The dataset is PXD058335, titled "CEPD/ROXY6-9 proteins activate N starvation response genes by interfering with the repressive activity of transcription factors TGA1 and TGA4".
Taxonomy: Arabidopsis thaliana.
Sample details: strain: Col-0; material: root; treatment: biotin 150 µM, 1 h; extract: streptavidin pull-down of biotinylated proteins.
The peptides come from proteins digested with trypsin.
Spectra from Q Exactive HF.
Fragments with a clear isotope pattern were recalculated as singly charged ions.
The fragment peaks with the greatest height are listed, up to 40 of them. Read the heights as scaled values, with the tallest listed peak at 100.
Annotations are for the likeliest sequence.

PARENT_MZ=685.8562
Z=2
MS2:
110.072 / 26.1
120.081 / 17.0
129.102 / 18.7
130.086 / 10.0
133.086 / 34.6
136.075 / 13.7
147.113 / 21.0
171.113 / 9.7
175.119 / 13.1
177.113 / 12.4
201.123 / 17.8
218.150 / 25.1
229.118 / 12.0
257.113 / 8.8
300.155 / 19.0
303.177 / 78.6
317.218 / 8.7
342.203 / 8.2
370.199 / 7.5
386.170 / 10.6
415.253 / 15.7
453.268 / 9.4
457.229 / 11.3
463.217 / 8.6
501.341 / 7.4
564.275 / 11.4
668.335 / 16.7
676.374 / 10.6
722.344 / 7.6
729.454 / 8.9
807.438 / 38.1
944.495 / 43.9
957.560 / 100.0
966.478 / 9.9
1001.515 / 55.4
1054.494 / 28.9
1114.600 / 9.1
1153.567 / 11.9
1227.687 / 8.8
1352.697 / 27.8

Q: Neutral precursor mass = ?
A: The neutral mass is 1369.698 Da, from (m/z − 1.00728) × 2.

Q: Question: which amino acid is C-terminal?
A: Lysine [K].

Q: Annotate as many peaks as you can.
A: 110.072 -> imm. H | 120.081 -> imm. F | 129.102 -> y1-H2O | 130.086 -> y1-NH3 | 147.113 -> y1 | 171.113 -> int(LG) | 201.123 -> y2-NH3 | 218.150 -> y2 | 229.118 -> a2 | 257.113 -> b2 | 317.218 -> y3 | 342.203 -> a3 | 370.199 -> b3 | 564.275 -> b5 | 722.344 -> b7 | 807.438 -> y8 | 944.495 -> y9 | 1001.515 -> y10 | 1054.494 -> b10 | 1114.600 -> y11 | 1153.567 -> b11 | 1227.687 -> y12

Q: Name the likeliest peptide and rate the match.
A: [Formyl]-DLLGHGTFGQVAK (0.85); anything else (0.15)

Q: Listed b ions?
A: b2, b3, b5, b7, b10 and b11.